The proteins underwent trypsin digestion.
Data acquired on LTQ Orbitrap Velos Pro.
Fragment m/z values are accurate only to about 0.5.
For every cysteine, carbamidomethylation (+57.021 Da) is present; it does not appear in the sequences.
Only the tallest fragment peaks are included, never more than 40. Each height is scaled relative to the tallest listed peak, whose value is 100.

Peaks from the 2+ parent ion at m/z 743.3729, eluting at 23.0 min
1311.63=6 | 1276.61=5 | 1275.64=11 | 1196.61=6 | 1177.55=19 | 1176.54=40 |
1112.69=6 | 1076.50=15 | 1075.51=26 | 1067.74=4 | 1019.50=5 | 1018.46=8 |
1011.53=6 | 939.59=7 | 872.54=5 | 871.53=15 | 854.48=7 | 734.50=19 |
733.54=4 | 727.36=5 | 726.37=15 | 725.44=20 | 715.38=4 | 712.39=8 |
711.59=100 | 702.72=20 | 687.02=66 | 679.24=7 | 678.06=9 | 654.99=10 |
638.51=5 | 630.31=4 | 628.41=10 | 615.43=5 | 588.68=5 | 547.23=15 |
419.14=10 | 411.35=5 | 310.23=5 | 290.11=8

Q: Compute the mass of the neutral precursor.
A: Computed: 1484.731 Da. Method: (m/z − 1.00728) × 2.

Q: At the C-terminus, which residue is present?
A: That is arginine (R).

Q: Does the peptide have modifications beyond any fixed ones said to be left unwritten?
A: Yes, this peptide carries oxidation on M6.

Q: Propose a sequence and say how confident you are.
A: LPVTGM[Oxidation]QPVQEDR
Confidence in the match: 0.99

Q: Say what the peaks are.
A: {"y2+": 290.11, "b3+": 310.23, "b4+": 411.35, "y3+": 419.14, "y4+": 547.23, "y10++": 588.68, "b6+": 615.43, "y5-H2O+": 628.41, "y11++": 638.51, "y12-H2O++": 678.06, "y12++": 687.02, "a7+": 715.38, "b7-H2O+ or y6-H2O+": 725.44, "p-H2O++": 734.50, "y7-NH3+": 854.48, "y7+": 871.53, "y7+ 13C": 872.54, "b9+": 939.59, "y8+": 1018.46, "y8+ 13C": 1019.50, "b10+": 1067.74, "y9+": 1075.51, "y9+ 13C": 1076.50, "y10+": 1176.54, "y10+ 13C": 1177.55, "b11+": 1196.61, "y11+": 1275.64, "y11+ 13C": 1276.61, "b12+": 1311.63}